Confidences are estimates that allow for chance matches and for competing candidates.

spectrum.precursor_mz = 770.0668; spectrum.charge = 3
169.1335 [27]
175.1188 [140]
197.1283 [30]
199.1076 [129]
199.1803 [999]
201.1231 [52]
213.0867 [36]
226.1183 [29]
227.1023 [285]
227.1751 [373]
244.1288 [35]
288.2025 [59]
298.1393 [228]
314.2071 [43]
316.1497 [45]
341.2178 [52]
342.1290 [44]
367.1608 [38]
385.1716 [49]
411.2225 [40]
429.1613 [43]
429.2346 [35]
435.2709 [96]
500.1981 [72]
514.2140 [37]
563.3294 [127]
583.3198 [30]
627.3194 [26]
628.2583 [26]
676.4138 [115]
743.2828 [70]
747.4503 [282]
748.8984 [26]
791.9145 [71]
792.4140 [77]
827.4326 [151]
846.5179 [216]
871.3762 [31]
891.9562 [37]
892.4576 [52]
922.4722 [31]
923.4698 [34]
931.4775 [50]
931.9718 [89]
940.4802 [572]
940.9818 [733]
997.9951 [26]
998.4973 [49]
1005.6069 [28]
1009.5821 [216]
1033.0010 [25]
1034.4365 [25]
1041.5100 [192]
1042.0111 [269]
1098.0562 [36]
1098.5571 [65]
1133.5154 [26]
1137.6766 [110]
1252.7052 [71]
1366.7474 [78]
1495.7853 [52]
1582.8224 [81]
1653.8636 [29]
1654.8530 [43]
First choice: ILSDPEASENDKYVALQFLR (99%)
Mods: none; Chemical formula: C103H162N26O34; Theoretical neutral mass: 2307.1747 Da; Intensity explained: 92%; Residues the ladder does not order: none
Assignments: y1 (175.1188), y2 (288.2025), y3 (435.2709), y4 (563.3294), y5 (676.4138), y6 (747.4503), y7 (846.5179), y8 (1009.5821), y9 (1137.6766), y10 (1252.7052), y11 (1366.7474), y12 (1495.7853), y13 (1582.8224), y13^2+ (791.9145), y14 (1653.8636), y14^2+ (827.4326), y15^2+ (891.9562), y16^2+ (940.4802), y17^2+ (997.9951), y18^2+ (1041.5100), y19^2+ (1098.0562), b2 (227.1751), b3 (314.2071), b4 (429.2346), y16-18^2+ (931.4775), y16-17^2+ (931.9718), y18-17^2+ (1033.0010), b4-18 (411.2225), a2 (199.1803), int PE-28 (199.1076), int LS (201.1231), int DP (213.0867), int PE (227.1023), int DK (244.1288), int PEA (298.1393), int LSD (316.1497), int DPE (342.1290), int PEAS (385.1716), int SDPE (429.1613), int PEASE (514.2140), int PEASEN (628.2583), y13^2+ iso1 (792.4140), y15^2+ iso1 (892.4576), y16^2+ iso1 (940.9818), y17^2+ iso1 (998.4973), y18^2+ iso1 (1042.0111), y19^2+ iso1 (1098.5571), y14 iso1 (1654.8530)

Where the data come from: The protease used was trypsin. Fragmentation was carried out by HCD, with Q Exactive as the instrument.